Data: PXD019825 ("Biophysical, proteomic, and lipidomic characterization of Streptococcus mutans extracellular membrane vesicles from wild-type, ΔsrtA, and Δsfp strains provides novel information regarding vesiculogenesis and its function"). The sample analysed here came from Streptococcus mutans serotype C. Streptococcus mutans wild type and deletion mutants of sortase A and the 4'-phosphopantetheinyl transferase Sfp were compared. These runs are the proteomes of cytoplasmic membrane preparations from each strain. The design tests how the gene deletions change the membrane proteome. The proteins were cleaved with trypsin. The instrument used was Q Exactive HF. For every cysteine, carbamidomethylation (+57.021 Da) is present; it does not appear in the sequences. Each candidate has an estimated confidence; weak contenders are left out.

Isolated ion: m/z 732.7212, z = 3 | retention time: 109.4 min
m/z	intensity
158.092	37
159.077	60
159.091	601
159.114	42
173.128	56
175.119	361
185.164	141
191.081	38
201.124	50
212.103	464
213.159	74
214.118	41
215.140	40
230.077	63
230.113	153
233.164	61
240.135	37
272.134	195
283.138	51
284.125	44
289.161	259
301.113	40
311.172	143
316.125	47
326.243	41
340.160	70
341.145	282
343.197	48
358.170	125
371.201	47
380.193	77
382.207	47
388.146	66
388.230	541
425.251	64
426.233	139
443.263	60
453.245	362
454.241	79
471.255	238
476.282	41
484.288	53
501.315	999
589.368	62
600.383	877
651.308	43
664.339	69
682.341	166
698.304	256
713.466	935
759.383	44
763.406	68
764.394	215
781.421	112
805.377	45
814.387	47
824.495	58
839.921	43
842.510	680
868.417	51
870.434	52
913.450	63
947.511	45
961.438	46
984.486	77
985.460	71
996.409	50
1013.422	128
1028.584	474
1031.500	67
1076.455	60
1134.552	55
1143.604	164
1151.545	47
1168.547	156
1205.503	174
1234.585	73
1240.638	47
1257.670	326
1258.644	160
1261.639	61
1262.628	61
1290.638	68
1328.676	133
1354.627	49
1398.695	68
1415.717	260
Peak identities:
175.119 y1 +R
289.161 y2 +N
388.230 y3 +V
501.315 y4 +L
600.383 y5 +V
713.466 y6 +L
842.510 y7 +E
1028.584 y8 +W
1143.604 y9 +D
1257.670 y10 +N
1328.676 y11 +A
1415.717 y12 +S
230.113 b2 +QT
358.170 b4 +AG
471.255 b5 +L
682.341 b7 +PN
781.421 b8 +V
1168.547 b12
1354.627 b13 +W
158.092 y1-NH3
272.134 y2-NH3
371.201 y3-NH3
484.288 y4-NH3
824.495 y7-H2O
1240.638 y10-NH3
1398.695 y12-NH3
212.103 b2-H2O
283.138 b3-H2O
284.125 b3-NH3
340.160 b4-H2O
341.145 b4-NH3
453.245 b5-H2O
664.339 b7-H2O
763.406 b8-H2O
764.394 b8-NH3
1151.545 b12-NH3
443.263 a5
159.077 internal SA
185.164 internal LV-CO
213.159 internal LV
214.118 internal NV
230.077 internal ND
301.113 internal AND
311.172 internal PNV
326.243 internal LVL
343.197 internal TAGL
382.207 internal GLPN
388.146 internal SAND
159.091 imm W
Leading candidate: QTAGLPNVSANDWELVLVNR
Match confidence: 99%
Mods: none | Molecular formula: C96H154N28O31 | Calculated monoisotopic mass: 2195.1335 Da | Precursor mass error: +3.8 ppm | Share of listed intensity explained: 80% | Backbone bonds with an ion: 16 of 19